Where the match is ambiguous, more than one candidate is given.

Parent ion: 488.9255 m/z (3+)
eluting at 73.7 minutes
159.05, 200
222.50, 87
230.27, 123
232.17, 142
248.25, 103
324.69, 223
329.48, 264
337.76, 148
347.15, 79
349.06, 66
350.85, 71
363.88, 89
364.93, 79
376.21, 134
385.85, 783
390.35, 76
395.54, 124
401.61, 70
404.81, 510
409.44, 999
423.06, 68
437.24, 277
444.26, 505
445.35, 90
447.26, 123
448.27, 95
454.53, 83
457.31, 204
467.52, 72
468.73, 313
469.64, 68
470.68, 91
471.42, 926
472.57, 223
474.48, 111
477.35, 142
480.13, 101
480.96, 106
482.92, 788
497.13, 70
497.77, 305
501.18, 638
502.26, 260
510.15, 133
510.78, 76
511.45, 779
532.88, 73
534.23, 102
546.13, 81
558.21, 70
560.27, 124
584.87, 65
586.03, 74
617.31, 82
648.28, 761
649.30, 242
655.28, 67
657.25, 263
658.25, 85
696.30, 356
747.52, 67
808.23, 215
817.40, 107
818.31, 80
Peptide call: K[+229.1629]IWC[+57.0215]FGPDGR (highly likely)
Mods: a TMT 6/10/11-plex tag on K1 and carbamidomethylation on C4; Molecular formula: C64[13C]4H102N17[15N]O16S; Calculated mass: 1463.7546 Da; Precursor error: +0.0 ppm; Explained intensity: 58%; Bonds covered: 7 of 9; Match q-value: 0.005; Precursor neutral mass: 1463.755 Da
Assignments:
159.05: Imm-W
232.17: y2+
324.69: y6++
329.48: b3++
347.15: y3+
404.81: y7++
409.44: b4++
444.26: y4+
445.35: y4+ iso1
471.42: b2+
472.57: b2+ iso1
497.77: y8++
501.18: y5+
502.26: y5+ iso1
511.45: b6++
560.27: b7++
617.31: b8++
648.28: y6+
649.30: y6+ iso1
657.25: b3+
658.25: b3+ iso1
808.23: y7+
817.40: b4+

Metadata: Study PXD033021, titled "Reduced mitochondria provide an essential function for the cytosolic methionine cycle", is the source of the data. Biological source: Paratrimastix pyriformis. Cleaved with trypsin. Run on Orbitrap Fusion, fragmented with CID. Fragments were measured at unit resolution, so match them within 0.5 m/z.